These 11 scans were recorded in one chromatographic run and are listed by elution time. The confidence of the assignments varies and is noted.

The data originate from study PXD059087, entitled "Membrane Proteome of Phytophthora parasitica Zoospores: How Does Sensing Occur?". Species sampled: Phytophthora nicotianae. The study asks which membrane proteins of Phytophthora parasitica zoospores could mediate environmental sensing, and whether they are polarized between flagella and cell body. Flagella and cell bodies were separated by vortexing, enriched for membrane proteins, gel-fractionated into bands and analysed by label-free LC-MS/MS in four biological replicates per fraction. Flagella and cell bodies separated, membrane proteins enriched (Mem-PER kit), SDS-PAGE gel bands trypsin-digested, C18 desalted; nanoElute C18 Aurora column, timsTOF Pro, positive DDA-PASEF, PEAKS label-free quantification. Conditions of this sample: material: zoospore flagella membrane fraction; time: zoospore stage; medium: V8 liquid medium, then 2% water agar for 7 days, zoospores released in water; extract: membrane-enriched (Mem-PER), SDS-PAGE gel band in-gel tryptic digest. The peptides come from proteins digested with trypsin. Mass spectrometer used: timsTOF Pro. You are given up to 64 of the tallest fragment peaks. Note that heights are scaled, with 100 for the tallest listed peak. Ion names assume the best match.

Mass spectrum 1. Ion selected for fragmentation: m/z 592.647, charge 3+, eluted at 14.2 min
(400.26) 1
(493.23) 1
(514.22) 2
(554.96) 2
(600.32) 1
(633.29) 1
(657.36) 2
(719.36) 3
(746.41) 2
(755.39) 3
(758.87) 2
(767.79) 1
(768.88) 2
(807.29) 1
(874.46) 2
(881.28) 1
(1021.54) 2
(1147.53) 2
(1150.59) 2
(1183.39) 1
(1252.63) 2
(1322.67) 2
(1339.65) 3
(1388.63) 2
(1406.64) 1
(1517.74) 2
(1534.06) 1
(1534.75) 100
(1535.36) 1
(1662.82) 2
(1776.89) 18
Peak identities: 746.41 [y6], 874.46 [y7], 1021.54 [y8], 1150.59 [y9], 1322.67 [y11], 719.36 [y12^2], 1534.75 [y13], 1662.82 [y14], 554.96 [y14^3], 755.39 [b7], 1388.63 [b12], 758.87 [b13^2], 1517.74 [y13-17], 514.22 [int. PDATE]
Best hit: LKPDATEFQDQDKLK (0.99)
PTMs: none
Elemental formula: C78H126N20O27
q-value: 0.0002
Stretches of unproven order: A5-T6, D10-D12, L14-K15

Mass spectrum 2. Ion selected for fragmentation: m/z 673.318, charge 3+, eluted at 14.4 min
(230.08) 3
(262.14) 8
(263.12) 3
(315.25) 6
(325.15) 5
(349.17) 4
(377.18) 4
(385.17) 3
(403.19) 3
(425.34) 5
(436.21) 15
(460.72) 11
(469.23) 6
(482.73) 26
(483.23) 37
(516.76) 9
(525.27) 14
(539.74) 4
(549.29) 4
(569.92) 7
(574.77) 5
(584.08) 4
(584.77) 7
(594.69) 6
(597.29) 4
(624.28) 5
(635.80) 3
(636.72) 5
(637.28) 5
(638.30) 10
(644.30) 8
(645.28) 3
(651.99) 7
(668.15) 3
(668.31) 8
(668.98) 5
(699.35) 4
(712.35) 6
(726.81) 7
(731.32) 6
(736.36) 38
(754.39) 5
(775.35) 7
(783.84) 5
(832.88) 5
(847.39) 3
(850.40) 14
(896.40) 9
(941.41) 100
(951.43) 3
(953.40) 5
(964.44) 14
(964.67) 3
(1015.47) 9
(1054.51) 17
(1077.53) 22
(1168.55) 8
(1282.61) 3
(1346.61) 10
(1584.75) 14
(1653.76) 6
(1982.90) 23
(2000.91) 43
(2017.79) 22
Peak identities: 262.14 [y2], 349.17 [y3], 436.21 [y4], 549.29 [y5], 712.35 [y6], 941.41 [y8], 1054.51 [y9], 1168.55 [y10], 584.77 [y10^2], 1282.61 [y11], 403.19 [b3], 637.28 [b5], 736.36 [b6], 850.40 [b7], 964.44 [b8], 482.73 [b8^2], 1077.53 [b9], 385.17 [b3-18], 645.28 [b11-17^2], 726.81 [b12-17^2]
Best hit: HHQAYVNNINN(deam)YISSDK (0.65); alternatively HHQAYVNNIN(deam)NYISSDK (0.35)

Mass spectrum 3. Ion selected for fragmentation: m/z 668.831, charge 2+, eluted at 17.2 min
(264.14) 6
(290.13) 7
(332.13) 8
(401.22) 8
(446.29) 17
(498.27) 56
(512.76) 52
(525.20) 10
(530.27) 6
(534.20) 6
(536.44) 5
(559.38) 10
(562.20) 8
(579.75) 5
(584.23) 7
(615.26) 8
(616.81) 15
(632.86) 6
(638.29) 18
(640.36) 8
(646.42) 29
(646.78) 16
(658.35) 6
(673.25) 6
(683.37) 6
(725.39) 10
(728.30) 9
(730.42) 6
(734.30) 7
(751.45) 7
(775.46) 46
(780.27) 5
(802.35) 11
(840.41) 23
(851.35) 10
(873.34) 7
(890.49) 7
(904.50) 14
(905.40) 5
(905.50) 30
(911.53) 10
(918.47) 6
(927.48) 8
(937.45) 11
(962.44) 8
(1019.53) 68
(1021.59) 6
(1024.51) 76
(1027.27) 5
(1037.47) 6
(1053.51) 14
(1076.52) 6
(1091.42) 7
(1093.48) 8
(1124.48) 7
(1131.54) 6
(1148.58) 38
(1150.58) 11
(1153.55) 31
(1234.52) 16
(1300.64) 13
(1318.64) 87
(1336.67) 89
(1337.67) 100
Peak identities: 446.29 [y4], 559.38 [y5], 646.42 [y6], 775.46 [y7], 904.50 [y8], 1019.53 [y9], 1148.58 [y10], 562.20 [b5], 1131.54 [y10-17], 873.34 [b8-18]
Best hit: STEDEESIVTVK (0.99)
PTMs: none
Elemental formula: C55H93N13O25
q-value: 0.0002
Stretches of unproven order: S1-T2, V9-K12

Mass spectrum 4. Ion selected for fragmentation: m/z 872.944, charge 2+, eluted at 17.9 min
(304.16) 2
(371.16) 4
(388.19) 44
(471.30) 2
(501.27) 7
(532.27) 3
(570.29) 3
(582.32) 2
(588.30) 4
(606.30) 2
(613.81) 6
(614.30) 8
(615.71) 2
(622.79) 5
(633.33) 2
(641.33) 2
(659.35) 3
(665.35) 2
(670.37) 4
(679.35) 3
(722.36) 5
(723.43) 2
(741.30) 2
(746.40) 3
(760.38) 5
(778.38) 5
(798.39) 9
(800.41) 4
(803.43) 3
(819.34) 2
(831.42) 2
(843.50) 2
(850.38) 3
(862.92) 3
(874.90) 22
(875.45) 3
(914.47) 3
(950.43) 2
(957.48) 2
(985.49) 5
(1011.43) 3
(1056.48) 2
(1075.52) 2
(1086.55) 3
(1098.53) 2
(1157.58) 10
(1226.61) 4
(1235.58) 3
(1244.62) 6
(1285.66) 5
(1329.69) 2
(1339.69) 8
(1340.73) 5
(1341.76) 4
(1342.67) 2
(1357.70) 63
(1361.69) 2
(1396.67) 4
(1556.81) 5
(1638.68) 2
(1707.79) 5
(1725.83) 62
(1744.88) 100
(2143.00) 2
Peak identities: 388.19 [y4], 501.27 [y5], 588.30 [y6], 659.35 [y7], 760.38 [y8], 831.42 [y9], 471.30 [b4], 800.41 [b7], 914.47 [b8], 985.49 [b9], 1086.55 [b10], 1157.58 [b11], 1244.62 [b12], 1357.70 [b13], 679.35 [b13^2], 371.16 [y4-17], 570.29 [y6-18], 641.33 [y7-18], 1056.48 [y11-18], 1226.61 [b12-18], 613.81 [b12-18^2], 614.30 [b12-17^2], 1339.69 [b13-18], 798.39 [b16-17^2], 1744.88 [precursor]
Best hit: KTIQAEENATASLPTGN (0.99)
PTMs: none
Elemental formula: C72H121N21O29
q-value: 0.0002
Stretches of unproven order: K1-Q4, A5-E7, P14-N17

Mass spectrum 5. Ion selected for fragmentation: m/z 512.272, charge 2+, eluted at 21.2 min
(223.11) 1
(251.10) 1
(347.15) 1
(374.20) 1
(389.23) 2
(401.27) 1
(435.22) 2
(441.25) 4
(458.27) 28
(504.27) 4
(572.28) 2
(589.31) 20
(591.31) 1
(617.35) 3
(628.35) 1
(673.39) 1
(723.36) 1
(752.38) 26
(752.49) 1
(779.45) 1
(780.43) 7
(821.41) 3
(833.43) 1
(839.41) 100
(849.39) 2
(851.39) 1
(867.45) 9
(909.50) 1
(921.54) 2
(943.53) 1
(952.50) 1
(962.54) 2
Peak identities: 458.27 [y4], 589.31 [y5], 752.38 [y6], 839.41 [y7], 952.50 [y8], 441.25 [y4-17], 572.28 [y5-17], 821.41 [y7-18], 223.11 [int. SY-28], 251.10 [int. SY]
Best hit: AISYMPSVR (0.99)
PTMs: none
Elemental formula: C45H74N12O13S
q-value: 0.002
Stretches of unproven order: P6-R9

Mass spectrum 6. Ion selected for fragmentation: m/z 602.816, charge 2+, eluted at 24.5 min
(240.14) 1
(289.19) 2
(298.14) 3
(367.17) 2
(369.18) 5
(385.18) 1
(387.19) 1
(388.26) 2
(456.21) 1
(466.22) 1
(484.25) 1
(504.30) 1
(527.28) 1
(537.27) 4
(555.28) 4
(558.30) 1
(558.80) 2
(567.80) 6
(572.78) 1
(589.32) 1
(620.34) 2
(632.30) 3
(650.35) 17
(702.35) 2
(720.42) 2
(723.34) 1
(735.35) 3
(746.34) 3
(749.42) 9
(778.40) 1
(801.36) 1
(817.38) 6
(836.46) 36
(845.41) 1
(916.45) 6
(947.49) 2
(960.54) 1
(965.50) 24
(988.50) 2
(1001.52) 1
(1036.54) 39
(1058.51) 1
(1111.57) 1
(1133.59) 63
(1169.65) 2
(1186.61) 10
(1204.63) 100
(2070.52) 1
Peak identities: 289.19 [y3], 388.26 [y4], 650.35 [y6], 749.42 [y7], 836.46 [y8], 965.50 [y9], 1036.54 [y10], 1133.59 [y11], 240.14 [b3], 369.18 [b4], 456.21 [b5], 555.28 [b6], 702.35 [b7], 817.38 [b8], 916.45 [b9], 947.49 [y9-18], 558.30 [y11-18^2], 537.27 [b6-18], 527.28 [a6], 1204.63 [precursor], 298.14 [int. PAE], 385.18 [int. PAES], 387.19 [int. AESV], 484.25 [int. PAESV]
Best hit: APAESVFDVAAK (0.99)
PTMs: none
Elemental formula: C54H85N13O18
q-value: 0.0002
Stretches of unproven order: A10-K12

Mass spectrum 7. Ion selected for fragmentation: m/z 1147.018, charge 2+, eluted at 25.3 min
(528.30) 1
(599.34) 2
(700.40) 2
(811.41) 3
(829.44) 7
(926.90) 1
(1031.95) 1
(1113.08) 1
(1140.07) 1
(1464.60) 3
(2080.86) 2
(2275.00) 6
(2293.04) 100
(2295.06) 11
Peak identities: 1464.60 [y13], 926.90 [y17^2], 2080.86 [y19], 528.30 [b5], 599.34 [b6], 700.40 [b7], 829.44 [b8], 1031.95 [y19-18^2], 811.41 [b8-18]
Best hit: LVDLSATEPTDSNN(deam)DDEVETK (0.40); alternatively LVDLSATEPTDSN(deam)NDDEVETK (0.40)

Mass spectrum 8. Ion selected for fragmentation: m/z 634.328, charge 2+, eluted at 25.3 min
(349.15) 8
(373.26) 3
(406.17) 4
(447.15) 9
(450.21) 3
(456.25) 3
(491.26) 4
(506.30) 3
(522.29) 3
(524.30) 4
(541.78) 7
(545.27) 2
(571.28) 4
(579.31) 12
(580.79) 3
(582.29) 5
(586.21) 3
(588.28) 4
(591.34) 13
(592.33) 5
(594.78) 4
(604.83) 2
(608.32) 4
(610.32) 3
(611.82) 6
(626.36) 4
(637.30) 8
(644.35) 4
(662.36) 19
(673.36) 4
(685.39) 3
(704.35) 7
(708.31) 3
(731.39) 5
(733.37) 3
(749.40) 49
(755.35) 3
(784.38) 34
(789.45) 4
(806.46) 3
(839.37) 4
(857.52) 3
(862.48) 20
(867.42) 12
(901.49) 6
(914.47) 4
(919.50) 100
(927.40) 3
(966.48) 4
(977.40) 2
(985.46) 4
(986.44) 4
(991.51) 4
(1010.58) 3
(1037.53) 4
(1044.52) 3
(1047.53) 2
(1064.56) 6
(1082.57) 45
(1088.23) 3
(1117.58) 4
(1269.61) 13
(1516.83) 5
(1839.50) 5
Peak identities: 373.26 [y3], 662.36 [y5], 749.40 [y6], 862.48 [y7], 919.50 [y8], 1082.57 [y9], 541.78 [y9^2], 349.15 [b3], 406.17 [b4], 731.39 [y6-18], 901.49 [y8-18], 1064.56 [y9-18], 588.28 [b6-18]
Best hit: NAYGLSAW(diox)VVR (0.85)
PTMs: dioxidation on W8
Elemental formula: C57H86N16O17
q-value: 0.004
Stretches of unproven order: N1-A2, A7-W8, V9-R11

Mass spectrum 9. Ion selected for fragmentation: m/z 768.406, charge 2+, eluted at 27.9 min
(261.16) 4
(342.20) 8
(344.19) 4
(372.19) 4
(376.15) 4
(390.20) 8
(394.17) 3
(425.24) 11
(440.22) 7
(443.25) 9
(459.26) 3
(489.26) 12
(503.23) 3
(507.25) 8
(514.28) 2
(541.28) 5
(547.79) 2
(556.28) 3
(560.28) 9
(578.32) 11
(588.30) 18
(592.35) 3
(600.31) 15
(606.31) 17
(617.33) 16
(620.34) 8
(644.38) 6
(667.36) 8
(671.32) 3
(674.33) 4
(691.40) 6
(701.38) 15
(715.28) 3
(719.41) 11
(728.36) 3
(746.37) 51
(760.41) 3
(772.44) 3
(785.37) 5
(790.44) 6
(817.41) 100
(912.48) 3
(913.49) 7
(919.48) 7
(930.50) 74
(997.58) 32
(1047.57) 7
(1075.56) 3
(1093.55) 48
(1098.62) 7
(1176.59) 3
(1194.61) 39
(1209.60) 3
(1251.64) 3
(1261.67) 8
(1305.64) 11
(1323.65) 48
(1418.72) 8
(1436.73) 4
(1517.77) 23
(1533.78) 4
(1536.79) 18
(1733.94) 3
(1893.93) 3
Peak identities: 261.16 [y2], 390.20 [y3], 489.26 [y4], 617.33 [y5], 746.37 [y6], 817.41 [y7], 930.50 [y8], 1093.55 [y9], 1194.61 [y10], 1323.65 [y11], 1436.73 [y12], 342.20 [b3], 443.25 [b4], 606.31 [b5], 719.41 [b6], 790.44 [b7], 919.48 [b8], 372.19 [y3-18], 728.36 [y6-18], 912.48 [y8-18], 1075.56 [y9-18], 1176.59 [y10-18], 1305.64 [y11-18], 1418.72 [y12-18], 425.24 [b4-18], 588.30 [b5-18], 701.38 [b6-18], 578.32 [a5], 507.25 [int. LETY]
Best hit: VLETYLAEQVQ(deam)NK (0.85); alternatively VLETYLAEQVQN(deam)K (0.10)
PTMs: deamidation on Q11
Elemental formula: C68H110N16O24
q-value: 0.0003
Stretches of unproven order: N12-K13

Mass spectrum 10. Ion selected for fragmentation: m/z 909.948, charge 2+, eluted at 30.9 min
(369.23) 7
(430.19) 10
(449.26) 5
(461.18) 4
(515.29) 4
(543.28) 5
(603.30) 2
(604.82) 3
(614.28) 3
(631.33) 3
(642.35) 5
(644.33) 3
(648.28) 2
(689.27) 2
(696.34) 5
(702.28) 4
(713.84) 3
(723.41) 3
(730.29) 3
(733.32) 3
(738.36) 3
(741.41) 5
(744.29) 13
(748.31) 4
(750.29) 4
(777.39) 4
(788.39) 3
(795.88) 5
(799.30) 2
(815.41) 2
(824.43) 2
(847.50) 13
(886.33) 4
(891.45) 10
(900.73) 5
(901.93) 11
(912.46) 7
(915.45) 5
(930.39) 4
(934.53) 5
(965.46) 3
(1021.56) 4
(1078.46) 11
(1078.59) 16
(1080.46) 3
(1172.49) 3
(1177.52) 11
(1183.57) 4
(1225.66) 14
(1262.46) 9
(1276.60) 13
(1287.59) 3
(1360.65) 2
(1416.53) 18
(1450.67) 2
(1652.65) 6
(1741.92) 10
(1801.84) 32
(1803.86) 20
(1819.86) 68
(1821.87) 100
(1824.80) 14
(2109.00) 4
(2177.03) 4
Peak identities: 369.23 [y3], 1078.46 [y8], 1177.52 [y9], 1276.60 [y10], 430.19 [b5], 543.28 [b6], 642.35 [b7], 741.41 [b8], 915.45 [b9], 1287.59 [b12], 1450.67 [b13], 815.41 [y14-17^2], 723.41 [b8-18]
Best hit: DGLSGIVVC(pam)DQEYPPR (0.40)

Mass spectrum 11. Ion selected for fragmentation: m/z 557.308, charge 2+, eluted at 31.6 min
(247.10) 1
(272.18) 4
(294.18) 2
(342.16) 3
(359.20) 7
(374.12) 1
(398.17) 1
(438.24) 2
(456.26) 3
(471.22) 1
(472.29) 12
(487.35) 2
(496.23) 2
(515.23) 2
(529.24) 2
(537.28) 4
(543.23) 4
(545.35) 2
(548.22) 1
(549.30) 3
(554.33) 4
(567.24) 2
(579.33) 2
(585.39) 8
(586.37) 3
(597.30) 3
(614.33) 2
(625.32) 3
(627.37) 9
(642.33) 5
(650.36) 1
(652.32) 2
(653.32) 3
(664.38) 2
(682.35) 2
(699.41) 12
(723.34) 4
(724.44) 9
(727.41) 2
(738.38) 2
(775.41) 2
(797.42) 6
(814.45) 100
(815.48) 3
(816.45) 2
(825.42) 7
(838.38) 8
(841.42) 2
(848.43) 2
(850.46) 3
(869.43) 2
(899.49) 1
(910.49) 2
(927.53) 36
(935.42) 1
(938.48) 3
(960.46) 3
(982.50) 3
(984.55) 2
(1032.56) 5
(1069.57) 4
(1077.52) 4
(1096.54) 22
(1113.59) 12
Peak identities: 359.20 [y3], 472.29 [y4], 699.41 [y6], 814.45 [y7], 927.53 [y8], 529.24 [b4], 642.33 [b5], 797.42 [y7-17], 910.49 [y8-17], 398.17 [b3-17], 738.38 [b6-17], 272.18 [a2], 614.33 [a5]
Best hit: WIN(deam)NLLPSR (0.99)
PTMs: deamidation on N3
Elemental formula: C51H80N14O14
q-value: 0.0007
Stretches of unproven order: P7-R9